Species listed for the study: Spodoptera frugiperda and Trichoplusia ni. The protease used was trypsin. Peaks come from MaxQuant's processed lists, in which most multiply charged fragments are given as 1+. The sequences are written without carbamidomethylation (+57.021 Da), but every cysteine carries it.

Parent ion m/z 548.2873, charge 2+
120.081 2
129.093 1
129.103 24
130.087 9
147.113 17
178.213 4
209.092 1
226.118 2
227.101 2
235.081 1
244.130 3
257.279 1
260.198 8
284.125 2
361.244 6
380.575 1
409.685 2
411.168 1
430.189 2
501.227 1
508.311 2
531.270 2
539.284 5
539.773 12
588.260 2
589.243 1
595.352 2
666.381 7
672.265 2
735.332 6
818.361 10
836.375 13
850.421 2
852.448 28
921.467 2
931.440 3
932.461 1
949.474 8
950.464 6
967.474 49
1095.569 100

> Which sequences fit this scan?
KDGEASFTIK
Estimated probability: 0.99
Alternatives: -

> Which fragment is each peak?
F immonium at 120.081 | y1-H2O at 129.103 | y1-NH3 at 130.087 | y1 at 147.113 | b2-H2O at 226.118 | b2-NH3 at 227.101 | b2 at 244.130 | y2 at 260.198 | b3-NH3 at 284.125 | y3 at 361.244 | b8-H2O²⁺ at 409.685 | b4 at 430.189 | b5 at 501.227 | y4 at 508.311 | precursor-H2O²⁺ at 539.284 | precursor-NH3²⁺ at 539.773 | b6 at 588.260 | y5 at 595.352 | y6 at 666.381 | b7 at 735.332 | b8-H2O at 818.361 | b8 at 836.375 | y8 at 852.448 | a9 at 921.467 | b9-H2O at 931.440 | b9 at 949.474 | y9-NH3 at 950.464 | y9 at 967.474 | precursor at 1095.569